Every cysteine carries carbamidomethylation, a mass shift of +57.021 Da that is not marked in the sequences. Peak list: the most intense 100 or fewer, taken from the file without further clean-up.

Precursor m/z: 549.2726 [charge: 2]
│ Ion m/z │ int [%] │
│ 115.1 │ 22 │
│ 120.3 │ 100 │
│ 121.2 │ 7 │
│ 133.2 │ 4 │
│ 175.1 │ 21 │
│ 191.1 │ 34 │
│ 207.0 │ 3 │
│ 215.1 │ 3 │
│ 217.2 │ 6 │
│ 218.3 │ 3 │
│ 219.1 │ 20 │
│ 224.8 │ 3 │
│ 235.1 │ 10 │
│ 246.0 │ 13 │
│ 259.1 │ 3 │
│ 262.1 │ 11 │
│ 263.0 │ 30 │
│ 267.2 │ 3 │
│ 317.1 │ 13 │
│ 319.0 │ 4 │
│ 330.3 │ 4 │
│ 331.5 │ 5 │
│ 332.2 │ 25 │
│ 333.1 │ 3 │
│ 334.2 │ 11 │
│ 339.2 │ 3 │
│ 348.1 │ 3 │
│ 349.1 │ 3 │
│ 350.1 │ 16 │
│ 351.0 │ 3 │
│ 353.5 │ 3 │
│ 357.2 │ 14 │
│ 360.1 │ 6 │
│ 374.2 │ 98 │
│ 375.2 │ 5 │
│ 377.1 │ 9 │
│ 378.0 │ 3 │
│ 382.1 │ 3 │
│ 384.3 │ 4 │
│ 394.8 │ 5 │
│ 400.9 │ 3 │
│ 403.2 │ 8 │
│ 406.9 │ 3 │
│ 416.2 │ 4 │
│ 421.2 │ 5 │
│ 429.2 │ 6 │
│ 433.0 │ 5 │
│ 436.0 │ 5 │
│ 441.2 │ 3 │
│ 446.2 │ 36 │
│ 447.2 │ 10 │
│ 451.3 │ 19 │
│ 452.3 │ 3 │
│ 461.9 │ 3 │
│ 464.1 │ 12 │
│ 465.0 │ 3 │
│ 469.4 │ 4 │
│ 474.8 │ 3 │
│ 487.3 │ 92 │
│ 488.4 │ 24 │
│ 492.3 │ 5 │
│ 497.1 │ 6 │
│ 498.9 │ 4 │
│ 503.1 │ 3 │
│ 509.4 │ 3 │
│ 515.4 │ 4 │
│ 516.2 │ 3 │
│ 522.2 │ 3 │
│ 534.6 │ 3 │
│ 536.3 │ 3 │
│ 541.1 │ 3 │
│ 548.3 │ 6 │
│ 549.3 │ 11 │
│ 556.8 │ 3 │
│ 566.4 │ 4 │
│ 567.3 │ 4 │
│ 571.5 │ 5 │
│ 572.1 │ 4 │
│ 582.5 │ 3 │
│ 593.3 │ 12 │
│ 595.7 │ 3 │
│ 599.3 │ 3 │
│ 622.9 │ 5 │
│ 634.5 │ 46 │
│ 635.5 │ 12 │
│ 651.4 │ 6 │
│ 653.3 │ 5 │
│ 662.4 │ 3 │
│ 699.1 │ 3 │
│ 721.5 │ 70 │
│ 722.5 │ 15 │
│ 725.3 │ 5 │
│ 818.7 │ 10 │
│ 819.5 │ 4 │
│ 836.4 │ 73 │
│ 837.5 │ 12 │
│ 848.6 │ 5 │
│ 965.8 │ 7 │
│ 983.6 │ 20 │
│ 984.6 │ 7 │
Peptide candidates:
1. (+43.01)-AFDSFIGAAR, 90%
Elemental formula: C49H72N14O15
Calculated mass: 1096.5302 Da
Explained intensity: 63%
Cleavages seen: 9 of 9
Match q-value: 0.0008
Measured neutral mass: 1096.531 Da
Peak assignments: b1 = 115.1, Imm-F = 120.3, y1 = 175.1, y2 = 246.0, b2 = 262.1, y3 = 317.1, y4-NH3 = 357.2, y4 = 374.2, y4 M+1 = 375.2, b3 = 377.1, b3 M+1 = 378.0, b4-H2O = 446.2, b4-H2O M+1 = 447.2, b4 = 464.1, b4 M+1 = 465.0, y5 = 487.3, y5 M+1 = 488.4, b5-H2O = 593.3, y6 = 634.5, y6 M+1 = 635.5, y7 = 721.5, y7 M+1 = 722.5, y8 = 836.4, y8 M+1 = 837.5, y9 = 983.6, y9 M+1 = 984.6

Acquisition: Origin (species): Methylorubrum extorquens PA1. Experimental condition: strain: PA1; material: bacterial cells; setting: in planta (Arabidopsis thaliana phyllosphere). Proteolysis was carried out with trypsin. Acquired on Orbitrap Fusion with HCD. The fragment scans are low resolution (about ±0.5 m/z).